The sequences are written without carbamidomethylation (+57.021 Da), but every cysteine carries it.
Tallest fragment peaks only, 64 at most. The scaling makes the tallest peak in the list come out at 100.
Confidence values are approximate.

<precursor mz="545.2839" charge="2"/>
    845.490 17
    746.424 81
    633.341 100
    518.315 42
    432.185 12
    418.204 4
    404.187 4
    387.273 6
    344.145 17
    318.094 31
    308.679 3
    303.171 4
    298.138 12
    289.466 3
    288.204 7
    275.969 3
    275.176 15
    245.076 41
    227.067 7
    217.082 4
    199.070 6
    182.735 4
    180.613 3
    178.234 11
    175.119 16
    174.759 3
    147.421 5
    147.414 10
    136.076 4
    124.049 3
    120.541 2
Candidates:
#1 EDVLDMVIR	99%
Mods: none
Chemical formula: C46H80N12O16S
Calculated monoisotopic mass: 1088.5536 Da
Intensity explained: 70%
Backbone bonds with an ion: 7 of 8
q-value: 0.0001
Stretches of unproven order: E1-D2
Fragment matches: 175.119 [y1], 217.082 [a2], 227.067 [b2-H2O], 245.076 [b2], 288.204 [y2], 344.145 [b3], 387.273 [y3], 518.315 [y4], 633.341 [y5], 746.424 [y6], 845.490 [y7]

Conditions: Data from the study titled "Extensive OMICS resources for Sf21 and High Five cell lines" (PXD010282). The study covers Spodoptera frugiperda and Trichoplusia ni. Sample conditions: strain: High Five; material: cells; extract: tryptic peptides, high pH reversed-phase prefractionated; method: MaxQuant Andromeda peak list, HCD FTMS. The protease used was trypsin. The peak lists were processed by MaxQuant, which moves fragments of known charge to their 1+ m/z.